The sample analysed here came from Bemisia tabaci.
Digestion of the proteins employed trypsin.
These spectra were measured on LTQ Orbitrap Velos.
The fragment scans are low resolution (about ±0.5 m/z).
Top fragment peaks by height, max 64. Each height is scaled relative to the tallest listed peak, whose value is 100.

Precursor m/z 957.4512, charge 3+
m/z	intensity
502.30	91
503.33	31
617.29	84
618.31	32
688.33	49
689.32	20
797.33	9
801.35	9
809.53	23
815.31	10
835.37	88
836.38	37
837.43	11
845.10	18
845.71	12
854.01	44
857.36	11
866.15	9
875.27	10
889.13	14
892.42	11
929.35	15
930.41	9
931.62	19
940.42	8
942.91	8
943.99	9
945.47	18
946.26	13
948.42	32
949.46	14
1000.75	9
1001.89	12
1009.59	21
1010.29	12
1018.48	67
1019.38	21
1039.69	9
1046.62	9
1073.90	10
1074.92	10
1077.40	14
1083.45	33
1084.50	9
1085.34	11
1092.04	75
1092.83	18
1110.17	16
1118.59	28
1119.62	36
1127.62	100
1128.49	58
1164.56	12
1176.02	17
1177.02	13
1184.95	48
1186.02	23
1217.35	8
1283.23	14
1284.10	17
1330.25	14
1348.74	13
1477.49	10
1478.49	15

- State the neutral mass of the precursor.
  2869.332 Da, which is the difference m/z − 1.00728 multiplied by 3.

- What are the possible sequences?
  GSGGSGANNLNSSNLFSAASEIFADPVMR, firm, 99%

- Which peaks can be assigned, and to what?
  1127.62 -> b(24)++ | 502.30 -> y(4) | 835.37 -> y(7) | 617.29 -> y(5) | 1092.04 -> b(23)++ | 1018.48 -> b(22)++ | 688.33 -> y(6) | 1184.95 -> b(25)++ | 854.01 -> b(19)++ | 836.38 -> y(7) iso1 | 618.31 -> y(5) iso1 | 948.42 -> y(8) | 503.33 -> y(4) iso1 | 1118.59 -> b(24)-H2O++ | 809.53 -> b(18)-H2O++ | 1009.59 -> b(22)-H2O++ | 689.32 -> y(6) iso1 | 845.10 -> b(19)-H2O++ | 1176.02 -> b(25)-H2O++ | 929.35 -> b(11) | 1077.40 -> y(9) | 949.46 -> y(8) iso1 | 1283.23 -> b(27)++ | 1348.74 -> b(28)++ | 1164.56 -> y(10) | 815.31 -> b(10) | 797.33 -> b(10)-H2O | 930.41 -> b(11) iso1